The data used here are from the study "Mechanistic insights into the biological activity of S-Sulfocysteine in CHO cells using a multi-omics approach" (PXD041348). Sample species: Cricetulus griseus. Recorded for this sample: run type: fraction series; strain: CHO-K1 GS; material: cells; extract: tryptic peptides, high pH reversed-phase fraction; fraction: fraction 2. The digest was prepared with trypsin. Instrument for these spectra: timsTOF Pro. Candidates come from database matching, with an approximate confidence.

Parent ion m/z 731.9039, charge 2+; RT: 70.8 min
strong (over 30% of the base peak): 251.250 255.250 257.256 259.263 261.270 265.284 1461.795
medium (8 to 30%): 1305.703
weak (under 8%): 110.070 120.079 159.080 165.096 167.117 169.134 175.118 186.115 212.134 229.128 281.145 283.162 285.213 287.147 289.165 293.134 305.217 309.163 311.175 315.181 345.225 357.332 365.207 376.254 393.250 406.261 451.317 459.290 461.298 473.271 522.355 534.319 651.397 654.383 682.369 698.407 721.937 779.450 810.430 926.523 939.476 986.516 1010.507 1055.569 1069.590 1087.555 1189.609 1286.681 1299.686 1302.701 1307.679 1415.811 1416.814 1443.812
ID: (tmtpro)-ATGPVMEQAVR
Probability correct: 90%
Chemical formula: C56[13C]7H108N16[15N]2O19S
Precursor mass error: -0.1 ppm
Share of listed intensity explained: 3%
Bond coverage: 6 of 10
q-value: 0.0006
Protein's organism: Cricetulus griseus
Interpreted peaks: 175.118 (y1), 345.225 (y3), 376.254 (b1), 459.290 (b2-18), 534.319 (b3), 986.516 (y9), 1087.555 (y10), 1189.609 (b9)
Apparently also in the isolation window: (tmtpro)-TEFQEAK(tmtpro) (2+), giving 451.317 (y1), 522.355 (y2), 651.397 (y3), 682.369 (b3), 810.430 (b4), 926.523 (y5), 939.476 (b5), 1010.507 (b6), 1055.569 (y6)